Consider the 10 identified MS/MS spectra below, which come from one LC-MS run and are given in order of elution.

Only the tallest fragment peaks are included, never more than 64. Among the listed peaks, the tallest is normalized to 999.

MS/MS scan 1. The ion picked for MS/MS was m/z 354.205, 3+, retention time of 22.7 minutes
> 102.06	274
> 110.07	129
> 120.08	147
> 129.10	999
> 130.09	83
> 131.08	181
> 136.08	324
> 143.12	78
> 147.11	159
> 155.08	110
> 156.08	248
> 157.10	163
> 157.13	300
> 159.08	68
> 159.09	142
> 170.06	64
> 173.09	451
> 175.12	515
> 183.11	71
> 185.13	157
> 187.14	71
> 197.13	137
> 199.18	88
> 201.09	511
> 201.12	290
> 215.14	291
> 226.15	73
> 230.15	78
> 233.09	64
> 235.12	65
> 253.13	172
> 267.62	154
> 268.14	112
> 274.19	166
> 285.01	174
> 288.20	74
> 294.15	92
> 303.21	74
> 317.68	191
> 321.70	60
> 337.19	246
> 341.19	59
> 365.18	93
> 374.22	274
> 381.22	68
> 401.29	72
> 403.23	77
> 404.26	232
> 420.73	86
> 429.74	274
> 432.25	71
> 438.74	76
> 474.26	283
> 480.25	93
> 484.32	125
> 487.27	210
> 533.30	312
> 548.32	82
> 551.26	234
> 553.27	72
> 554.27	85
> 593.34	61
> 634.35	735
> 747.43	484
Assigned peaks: 634.35 y5, 175.12 y1, 747.43 y6, 533.30 y4, 157.13 a2, 474.26 y8(2+), 374.22 y6(2+), 102.06 imm(E), 429.74 y7-H2O(2+), 404.26 y3, 317.68 y5(2+), 185.13 b2, 438.74 y7(2+), 303.21 y2
Peptide: IAELTETKR
Confidence: 0.99
PTMs: none; Theoretical neutral mass: 1059.5924 Da; Protein: Pentacotripeptide-repeat region of PRORP domain-containing protein (AXG93_4102s1040, A0A176VYQ6)

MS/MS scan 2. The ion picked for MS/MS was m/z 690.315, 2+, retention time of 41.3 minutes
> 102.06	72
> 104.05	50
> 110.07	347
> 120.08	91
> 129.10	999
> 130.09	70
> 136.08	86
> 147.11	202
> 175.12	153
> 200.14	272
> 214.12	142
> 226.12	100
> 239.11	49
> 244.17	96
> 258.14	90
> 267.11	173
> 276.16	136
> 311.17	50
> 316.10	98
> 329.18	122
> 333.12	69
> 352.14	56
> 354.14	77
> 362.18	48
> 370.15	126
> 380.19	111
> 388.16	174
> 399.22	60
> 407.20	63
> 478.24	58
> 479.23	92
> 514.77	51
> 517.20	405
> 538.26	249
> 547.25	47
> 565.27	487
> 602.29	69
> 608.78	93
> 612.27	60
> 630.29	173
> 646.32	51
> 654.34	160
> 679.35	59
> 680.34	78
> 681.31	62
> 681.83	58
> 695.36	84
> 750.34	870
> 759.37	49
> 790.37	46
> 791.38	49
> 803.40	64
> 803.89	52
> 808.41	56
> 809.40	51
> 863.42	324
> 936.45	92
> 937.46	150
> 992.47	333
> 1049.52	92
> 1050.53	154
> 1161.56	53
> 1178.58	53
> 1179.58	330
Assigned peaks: 750.34 y6, 565.27 y9(2+), 517.20 b4, 110.07 imm(H), 992.47 y8, 863.42 y7, 538.26 y4, 388.16 b3, 630.29 b5, 267.11 HE internal, 175.12 y1, 370.15 b3-H2O, 380.19 HEI internal, 608.78 y10(2+), 136.08 imm(Y), 354.14 SHE internal, 102.06 imm(E), 602.29 a5, 681.31 p-H2O(2+), 612.27 b5-H2O, 239.11 HE-CO internal, 362.18 HEI-H2O internal
Peptide: YSHEIPDAYER
Confidence: 0.99
PTMs: none; Theoretical neutral mass: 1378.6153 Da

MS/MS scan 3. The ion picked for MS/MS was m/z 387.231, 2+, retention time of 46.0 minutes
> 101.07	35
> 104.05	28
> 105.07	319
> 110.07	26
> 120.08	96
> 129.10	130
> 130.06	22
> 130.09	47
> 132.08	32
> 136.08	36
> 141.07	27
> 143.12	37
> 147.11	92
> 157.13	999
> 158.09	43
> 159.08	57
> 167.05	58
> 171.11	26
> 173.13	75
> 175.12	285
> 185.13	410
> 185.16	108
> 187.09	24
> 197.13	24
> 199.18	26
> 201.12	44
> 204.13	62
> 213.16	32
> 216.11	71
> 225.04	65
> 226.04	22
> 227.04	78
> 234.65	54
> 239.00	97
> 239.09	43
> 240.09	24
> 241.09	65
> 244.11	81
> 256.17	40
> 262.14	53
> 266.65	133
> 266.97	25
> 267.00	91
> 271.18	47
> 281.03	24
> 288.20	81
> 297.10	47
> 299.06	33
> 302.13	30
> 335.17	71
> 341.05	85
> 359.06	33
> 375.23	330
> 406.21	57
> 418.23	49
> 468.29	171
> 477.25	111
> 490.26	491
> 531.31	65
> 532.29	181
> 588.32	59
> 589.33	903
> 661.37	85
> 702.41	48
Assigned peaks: 157.13 a2, 589.33 y5, 490.26 y4, 185.13 b2, 375.23 y3, 175.12 y1, 185.16 LV-CO internal, 288.20 y2, 173.13 SL-CO internal, 702.41 y6, 271.18 y2-NH3, 201.12 SL internal, 158.09 y1-NH3, 213.16 LV internal, 302.13 VDS internal
Peptide: ALVDSLR
Confidence: 0.99
PTMs: none; Theoretical neutral mass: 772.4443 Da; Protein: Ribosomal protein L18 (AXG93_2752s1570, A0A176VV22)
Likely co-fragmented peptide: LAIAAMGK [z=2] - 147.11 y1, 204.13 y2, 335.17 y3, 406.21 y4, 477.25 y5, 661.37 y7

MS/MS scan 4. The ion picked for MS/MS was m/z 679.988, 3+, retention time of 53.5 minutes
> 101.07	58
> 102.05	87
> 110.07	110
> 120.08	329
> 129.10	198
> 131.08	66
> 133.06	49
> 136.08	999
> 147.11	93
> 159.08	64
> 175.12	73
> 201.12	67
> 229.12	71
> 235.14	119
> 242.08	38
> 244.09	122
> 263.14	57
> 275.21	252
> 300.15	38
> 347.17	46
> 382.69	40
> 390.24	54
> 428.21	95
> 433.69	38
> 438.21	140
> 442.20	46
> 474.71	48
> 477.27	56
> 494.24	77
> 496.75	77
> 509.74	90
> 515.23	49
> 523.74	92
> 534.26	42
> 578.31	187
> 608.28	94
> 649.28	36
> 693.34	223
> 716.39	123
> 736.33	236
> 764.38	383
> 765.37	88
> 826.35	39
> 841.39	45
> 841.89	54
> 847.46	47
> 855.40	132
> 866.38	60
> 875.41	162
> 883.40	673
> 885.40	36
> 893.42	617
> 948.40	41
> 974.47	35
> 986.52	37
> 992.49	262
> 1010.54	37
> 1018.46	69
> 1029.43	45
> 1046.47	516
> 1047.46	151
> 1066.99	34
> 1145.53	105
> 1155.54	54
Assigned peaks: 136.08 imm(Y), 883.40 b8, 893.42 y8, 1046.47 b9, 764.38 y7, 120.08 imm(F), 992.49 y9, 275.21 y2, 736.33 b7, 693.34 y6, 129.10 y1-H2O, 578.31 y5, 875.41 y8-H2O, 438.21 y8-H2O(2+), 244.09 b2, 235.14 YV-CO internal, 110.07 imm(H), 1145.53 b10, 608.28 b5, 147.11 y1, 523.74 b9(2+), 102.05 imm(E), 496.75 y9(2+), 494.24 b4, 229.12 VE internal, 201.12 VE-CO internal, 866.38 b8-NH3, 101.07 imm(Q), 263.14 YV internal, 477.27 y4, 1155.54 y10, 390.24 y3, 841.89 y15(2+) 13C, 347.17 y6(2+), 442.20 b8(2+), 841.39 y15(2+), 1029.43 b9-NH3, 382.69 y7(2+), 300.15 VEA internal, 433.69 b8-NH3(2+), 974.47 y9-H2O
Peptide: DQLHNAGFYVEADTSDKK
Confidence: 0.99
PTMs: none; Theoretical neutral mass: 2036.9439 Da

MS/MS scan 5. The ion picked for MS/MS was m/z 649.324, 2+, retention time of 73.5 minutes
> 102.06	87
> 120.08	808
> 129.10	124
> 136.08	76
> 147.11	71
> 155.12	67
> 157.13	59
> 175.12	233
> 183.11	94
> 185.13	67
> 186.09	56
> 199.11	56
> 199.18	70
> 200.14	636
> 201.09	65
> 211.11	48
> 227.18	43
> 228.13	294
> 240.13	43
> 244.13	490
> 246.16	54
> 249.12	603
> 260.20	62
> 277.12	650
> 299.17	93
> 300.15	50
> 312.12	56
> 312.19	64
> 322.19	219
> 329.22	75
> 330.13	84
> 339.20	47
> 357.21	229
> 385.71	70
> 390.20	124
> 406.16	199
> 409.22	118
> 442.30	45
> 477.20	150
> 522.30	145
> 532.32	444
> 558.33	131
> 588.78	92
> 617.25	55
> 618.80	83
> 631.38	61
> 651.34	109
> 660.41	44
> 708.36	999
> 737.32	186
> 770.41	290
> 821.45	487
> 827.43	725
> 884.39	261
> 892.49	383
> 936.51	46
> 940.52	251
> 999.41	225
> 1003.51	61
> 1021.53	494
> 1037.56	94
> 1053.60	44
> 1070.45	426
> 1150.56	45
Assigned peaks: 708.36 y6, 120.08 imm(F), 277.12 b2, 249.12 a2, 1021.53 y9, 821.45 y7, 892.49 y8, 175.12 y1, 406.16 b3, 477.20 b4, 522.30 y4, 409.22 y3, 651.34 y5, 102.06 imm(E), 330.13 EEA internal, 136.08 imm(Y), 185.13 AL internal, 201.09 EA internal, 157.13 AL-CO internal, 312.12 EEA-H2O internal, 246.16 y2, 300.15 LGE internal, 1150.56 y10
Peptide: FEEALGEIYAR
Confidence: 0.99
PTMs: none; Theoretical neutral mass: 1296.6350 Da; Protein: Uncharacterized protein (AXG93_1219s1050, A0A176VKA9)
Likely co-fragmented peptide: NLADFGENDFR [z=2] - 228.13 b2, 299.17 b3, 322.19 y2, 737.32 y6, 884.39 y7, 999.41 y8, 1070.45 y9

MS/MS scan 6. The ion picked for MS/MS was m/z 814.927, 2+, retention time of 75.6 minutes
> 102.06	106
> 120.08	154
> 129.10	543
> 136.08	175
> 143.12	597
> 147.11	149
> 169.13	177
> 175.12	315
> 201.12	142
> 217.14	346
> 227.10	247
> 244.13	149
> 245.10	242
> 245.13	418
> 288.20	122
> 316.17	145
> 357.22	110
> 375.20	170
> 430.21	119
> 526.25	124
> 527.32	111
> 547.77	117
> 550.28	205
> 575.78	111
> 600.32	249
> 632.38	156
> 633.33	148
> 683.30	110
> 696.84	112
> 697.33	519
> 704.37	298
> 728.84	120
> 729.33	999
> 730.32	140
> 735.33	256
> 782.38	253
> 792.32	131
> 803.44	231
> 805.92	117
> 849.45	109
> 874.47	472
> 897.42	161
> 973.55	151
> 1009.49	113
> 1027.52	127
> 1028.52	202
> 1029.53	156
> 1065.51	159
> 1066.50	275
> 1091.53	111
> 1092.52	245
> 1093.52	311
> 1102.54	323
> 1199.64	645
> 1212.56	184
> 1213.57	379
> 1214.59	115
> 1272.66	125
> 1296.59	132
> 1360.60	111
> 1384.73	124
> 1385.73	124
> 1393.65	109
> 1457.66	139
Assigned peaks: 1199.64 y11, 129.10 y1-H2O, 874.47 y8, 245.13 b2, 217.14 a2, 704.37 y6, 600.32 y11(2+), 803.44 y7, 120.08 imm(F), 973.55 y9, 147.11 y1, 633.33 y5, 316.17 b3, 1385.73 y13 13C, 1384.73 y13, 430.21 b4, 805.92 p-H2O(2+), 102.06 imm(E)
Peptide: IMANPEVAVAFQNPK
Confidence: 0.90
PTMs: none; Theoretical neutral mass: 1627.8392 Da

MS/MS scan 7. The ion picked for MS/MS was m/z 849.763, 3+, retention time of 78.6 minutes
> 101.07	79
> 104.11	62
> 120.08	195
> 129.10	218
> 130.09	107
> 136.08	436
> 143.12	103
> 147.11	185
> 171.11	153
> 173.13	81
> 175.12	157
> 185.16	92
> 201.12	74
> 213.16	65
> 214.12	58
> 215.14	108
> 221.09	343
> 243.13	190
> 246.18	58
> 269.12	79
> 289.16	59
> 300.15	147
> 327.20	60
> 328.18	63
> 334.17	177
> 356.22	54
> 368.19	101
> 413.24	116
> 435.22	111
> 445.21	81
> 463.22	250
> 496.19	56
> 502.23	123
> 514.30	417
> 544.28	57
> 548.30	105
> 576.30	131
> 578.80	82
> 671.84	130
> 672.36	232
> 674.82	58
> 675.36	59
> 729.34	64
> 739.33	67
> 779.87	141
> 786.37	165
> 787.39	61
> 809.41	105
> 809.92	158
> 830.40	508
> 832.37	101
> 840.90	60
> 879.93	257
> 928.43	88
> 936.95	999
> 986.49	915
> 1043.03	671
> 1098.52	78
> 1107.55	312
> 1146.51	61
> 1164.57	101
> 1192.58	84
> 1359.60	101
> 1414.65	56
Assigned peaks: 936.95 y18(2+), 986.49 y19(2+), 1043.03 y20(2+), 830.40 y16(2+), 136.08 imm(Y), 514.30 y5, 221.09 b2, 1107.55 y21(2+), 879.93 y17(2+), 463.22 b4, 672.36 y7, 129.10 y1-H2O, 243.13 LE internal, 147.11 y1, 334.17 b3, 171.11 GL internal, 300.15 GLE internal, 779.87 y15(2+), 576.30 b5, 671.84 y13(2+), 413.24 GLEL internal, 435.22 y9-NH3(2+), 215.14 LE-CO internal, 130.09 y1-NH3, 548.30 a5, 143.12 GL-CO internal, 368.19 PGNV internal, 185.16 LV-CO internal, 928.43 y18-NH3(2+), 1192.58 y23(2+), 578.80 y11(2+), 445.21 b4-H2O, 173.13 VT-CO internal, 269.12 PGN internal, 201.12 VT internal, 213.16 LV internal, 729.34 y14(2+), 787.39 y8, 327.20 LVN internal, 675.36 b6, 246.18 y2, 214.12 VN internal, 356.22 LEL internal
Peptide: YGLELVNVTTDADRNVDSAPGNVK
Confidence: 0.99
PTMs: none; Theoretical neutral mass: 2546.2613 Da; Protein: CCHC-type domain-containing protein (AXG93_4452s1030, A0A176VWA8)

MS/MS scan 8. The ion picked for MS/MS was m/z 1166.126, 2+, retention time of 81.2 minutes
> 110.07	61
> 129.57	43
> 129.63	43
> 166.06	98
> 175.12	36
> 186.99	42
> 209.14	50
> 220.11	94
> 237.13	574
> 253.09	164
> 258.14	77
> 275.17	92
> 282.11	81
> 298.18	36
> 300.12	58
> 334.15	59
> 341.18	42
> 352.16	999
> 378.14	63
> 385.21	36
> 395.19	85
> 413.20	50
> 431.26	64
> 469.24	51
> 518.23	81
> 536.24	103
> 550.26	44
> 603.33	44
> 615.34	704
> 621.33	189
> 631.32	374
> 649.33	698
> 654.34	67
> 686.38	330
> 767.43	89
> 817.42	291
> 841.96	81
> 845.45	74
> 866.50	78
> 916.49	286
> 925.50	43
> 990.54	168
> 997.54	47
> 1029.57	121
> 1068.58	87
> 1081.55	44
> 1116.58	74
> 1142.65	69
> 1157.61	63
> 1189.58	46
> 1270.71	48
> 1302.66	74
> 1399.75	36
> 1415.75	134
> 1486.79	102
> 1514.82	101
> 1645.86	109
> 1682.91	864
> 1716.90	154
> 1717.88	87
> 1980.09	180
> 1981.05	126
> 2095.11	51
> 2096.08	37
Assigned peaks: 352.16 b3, 1682.91 y16, 615.34 y6, 649.33 b6, 237.13 b2, 631.32 b6-H2O, 686.38 y7, 817.42 y8, 916.49 y9, 621.33 a6, 1980.09 y19, 990.54 y19(2+), 253.09 HD internal, 1716.90 b16, 1415.75 b13, 1029.57 y10, 1645.86 b15, 536.24 b5, 1486.79 y14, 1514.82 b14, 275.17 y2, 841.96 y16(2+), 282.11 DPS-H2O internal, 518.23 b5-H2O, 258.14 y2-NH3, 845.45 b8, 1116.58 y21(2+), 1302.66 b12, 1142.65 y11, 654.34 PVSEQL internal, 431.26 y4, 1157.61 p-NH3(2+), 110.07 imm(H), 334.15 b3-H2O, 300.12 DPS internal, 2095.11 y20, 469.24 PSGVQ internal, 209.14 a2, 413.20 DPSI internal, 1270.71 y12, 1189.58 b11, 341.18 PSGV internal, 1399.75 y13, 298.18 PSI internal
Peptide: VHDPSIPVSEQLIVMAPSGVQK
Confidence: 0.99
PTMs: none; Theoretical neutral mass: 2330.2304 Da

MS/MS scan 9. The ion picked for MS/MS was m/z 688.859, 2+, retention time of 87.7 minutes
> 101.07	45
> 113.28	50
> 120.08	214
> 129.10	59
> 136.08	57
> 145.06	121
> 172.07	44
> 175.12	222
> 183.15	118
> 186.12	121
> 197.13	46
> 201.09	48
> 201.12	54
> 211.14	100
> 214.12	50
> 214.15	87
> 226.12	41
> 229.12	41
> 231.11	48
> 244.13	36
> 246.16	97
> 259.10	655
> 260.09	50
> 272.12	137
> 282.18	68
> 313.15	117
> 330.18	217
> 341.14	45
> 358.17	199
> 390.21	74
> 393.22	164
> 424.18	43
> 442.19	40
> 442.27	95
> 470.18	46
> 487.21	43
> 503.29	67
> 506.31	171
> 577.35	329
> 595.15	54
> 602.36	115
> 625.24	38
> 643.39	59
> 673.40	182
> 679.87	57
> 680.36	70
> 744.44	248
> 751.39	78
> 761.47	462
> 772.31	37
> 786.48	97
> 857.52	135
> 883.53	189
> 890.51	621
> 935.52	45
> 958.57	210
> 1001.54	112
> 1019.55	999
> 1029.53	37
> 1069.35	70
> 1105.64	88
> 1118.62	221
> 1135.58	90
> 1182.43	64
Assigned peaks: 1019.55 y9, 259.10 b3, 890.51 y8, 761.47 y7, 577.35 y5, 744.44 y7-NH3, 175.12 y1, 1118.62 y10, 330.18 a4, 120.08 imm(F), 358.17 b4, 673.40 y6-NH3, 506.31 y4, 393.22 y3, 186.12 NV-CO internal, 145.06 b2, 1001.54 y9-H2O, 246.16 y2, 201.12 VE-CO internal, 214.12 NV internal, 201.09 EA internal, 231.11 a3, 470.18 b5-NH3, 341.14 b4-NH3, 172.07 GN internal, 487.21 b5, 229.12 VE internal
Peptide: SGNVEEALALFAR
Confidence: 0.99
PTMs: none; Theoretical neutral mass: 1375.7096 Da

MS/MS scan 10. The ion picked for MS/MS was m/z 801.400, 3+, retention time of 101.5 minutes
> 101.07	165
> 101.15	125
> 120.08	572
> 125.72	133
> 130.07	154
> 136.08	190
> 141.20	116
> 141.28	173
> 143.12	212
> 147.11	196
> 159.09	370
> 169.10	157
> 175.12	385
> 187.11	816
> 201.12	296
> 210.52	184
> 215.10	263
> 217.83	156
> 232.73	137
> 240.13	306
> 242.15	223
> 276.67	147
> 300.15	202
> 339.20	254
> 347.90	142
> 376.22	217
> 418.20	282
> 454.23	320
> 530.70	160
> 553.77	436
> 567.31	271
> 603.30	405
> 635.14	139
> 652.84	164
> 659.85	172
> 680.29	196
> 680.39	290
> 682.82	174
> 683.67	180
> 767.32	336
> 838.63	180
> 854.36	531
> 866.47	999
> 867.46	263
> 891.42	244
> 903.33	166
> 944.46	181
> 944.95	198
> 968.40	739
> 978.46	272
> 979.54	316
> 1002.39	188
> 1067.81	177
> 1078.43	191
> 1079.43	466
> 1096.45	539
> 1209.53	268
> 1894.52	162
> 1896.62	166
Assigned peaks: 187.11 a2, 968.40 y8, 120.08 imm(F), 1096.45 y9, 854.36 y7, 1079.43 y9-NH3, 175.12 y1, 767.32 y6, 454.23 b5, 240.13 PAA internal, 418.20 y3, 567.31 PAAVDI internal, 1209.53 y10, 215.10 b2, 339.20 VPAA internal, 242.15 AAV internal, 300.15 LAD internal, 680.29 y5, 1078.43 y9-H2O, 101.07 imm(Q)
Peptide: DVPAAVDILADILQNSSFDQDR
Confidence: 0.90
PTMs: none; Theoretical neutral mass: 2401.1761 Da; Protein: mitochondrial processing peptidase (AXG93_3873s1270, A0A176VI01)

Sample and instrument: Biological source: Marchantia polymorpha. Sample details: run type: fraction series; material: thallus with rhizoids; pooled conditions: Tak-1, Tak-2, Mpfer-1, Mpmri-1; extract: strong cation exchange fractionation; fraction: SCX fraction 7. The peptides come from proteins digested with trypsin. Instrument and fragmentation method: Q Exactive Plus, HCD.